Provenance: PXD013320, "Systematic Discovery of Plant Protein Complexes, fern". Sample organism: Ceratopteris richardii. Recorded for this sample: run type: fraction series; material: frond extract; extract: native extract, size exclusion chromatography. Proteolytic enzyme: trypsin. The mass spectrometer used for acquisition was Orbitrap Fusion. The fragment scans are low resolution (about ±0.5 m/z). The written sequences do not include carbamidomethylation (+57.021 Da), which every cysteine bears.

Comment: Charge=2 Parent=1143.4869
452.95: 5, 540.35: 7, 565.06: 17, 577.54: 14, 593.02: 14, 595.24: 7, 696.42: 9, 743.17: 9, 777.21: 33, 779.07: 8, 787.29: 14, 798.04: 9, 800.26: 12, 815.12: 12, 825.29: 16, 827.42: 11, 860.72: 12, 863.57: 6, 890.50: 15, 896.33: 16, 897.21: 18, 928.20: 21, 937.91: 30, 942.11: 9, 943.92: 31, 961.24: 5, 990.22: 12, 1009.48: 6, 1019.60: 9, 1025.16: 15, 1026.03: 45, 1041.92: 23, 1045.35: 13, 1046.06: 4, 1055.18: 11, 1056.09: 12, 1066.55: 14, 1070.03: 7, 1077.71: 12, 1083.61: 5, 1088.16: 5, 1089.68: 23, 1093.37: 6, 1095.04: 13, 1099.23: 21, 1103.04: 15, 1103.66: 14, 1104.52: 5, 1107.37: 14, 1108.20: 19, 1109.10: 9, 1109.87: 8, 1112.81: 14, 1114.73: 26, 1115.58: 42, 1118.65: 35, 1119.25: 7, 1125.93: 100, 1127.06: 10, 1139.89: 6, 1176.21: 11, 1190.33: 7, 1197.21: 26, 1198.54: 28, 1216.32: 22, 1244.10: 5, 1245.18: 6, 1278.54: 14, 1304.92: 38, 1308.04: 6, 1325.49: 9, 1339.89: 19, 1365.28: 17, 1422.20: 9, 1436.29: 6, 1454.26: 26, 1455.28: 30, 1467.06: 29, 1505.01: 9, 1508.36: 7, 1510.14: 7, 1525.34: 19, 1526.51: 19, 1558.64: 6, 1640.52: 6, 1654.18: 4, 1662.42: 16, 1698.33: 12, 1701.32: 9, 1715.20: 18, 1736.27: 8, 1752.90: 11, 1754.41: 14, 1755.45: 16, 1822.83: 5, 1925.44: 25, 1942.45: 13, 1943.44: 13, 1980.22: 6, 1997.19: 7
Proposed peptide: QSGASTGGDAEQATEAEYEDAAK
ID confidence: almost certain, 99%
Molecular formula: C91H140N26O43 | Calculated monoisotopic mass: 2284.9568 Da | Intensity explained: 24% | Taxon: Ceratopteris richardii | Measured neutral mass: 2284.959 Da | Stretches of unproven order: Q1-A4, A13-T14, E17-K23
Fragment annotation: y7 (825.29), y8 (896.33), y9 (1025.16), y11 (1197.21), y12 (1325.49), y13 (1454.26), y14 (1525.34), y15 (1640.52), y17 (1754.41), y18 2+ (928.20), y19 (1942.45), b11 (961.24), y10-H2O (1108.20), y13-H2O (1436.29), y14-NH3 (1508.36), y19-NH3 (1925.44), b9-H2O (743.17), b10-NH3 (815.12), b14-NH3 (1244.10), y10-H2O isotope (1109.10), y13 isotope (1455.28), y14 isotope (1526.51), y17 isotope (1755.45), y19 isotope (1943.44)